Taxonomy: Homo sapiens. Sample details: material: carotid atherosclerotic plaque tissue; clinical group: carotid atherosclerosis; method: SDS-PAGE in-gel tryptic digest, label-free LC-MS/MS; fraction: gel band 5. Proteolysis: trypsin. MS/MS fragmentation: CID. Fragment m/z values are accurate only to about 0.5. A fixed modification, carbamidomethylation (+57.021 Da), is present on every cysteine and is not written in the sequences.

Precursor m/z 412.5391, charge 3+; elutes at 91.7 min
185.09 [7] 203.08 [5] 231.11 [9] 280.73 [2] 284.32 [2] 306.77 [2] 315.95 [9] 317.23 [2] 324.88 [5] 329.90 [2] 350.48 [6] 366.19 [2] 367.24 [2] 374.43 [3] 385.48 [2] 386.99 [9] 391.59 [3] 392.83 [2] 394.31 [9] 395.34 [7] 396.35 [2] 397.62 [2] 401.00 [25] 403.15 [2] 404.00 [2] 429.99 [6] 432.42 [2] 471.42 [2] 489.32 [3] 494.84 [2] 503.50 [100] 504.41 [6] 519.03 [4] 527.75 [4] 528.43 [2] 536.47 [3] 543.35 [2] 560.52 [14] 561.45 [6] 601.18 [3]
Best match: DDFKGLQHLY
How sure: 99%
Competing matches: none
Mods: none | Elemental formula: C57H82N14O17 | Calculated mass: 1234.5982 Da | Precursor mass error: -2.2 ppm | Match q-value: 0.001 | Cleavage: one end was not made by the enzyme
Fragment ions: 429.99 = y7^2, 503.50 = y8^2, 231.11 = b2, 527.75 = b9^2, 203.08 = a2, 560.52 = y4 or y9^2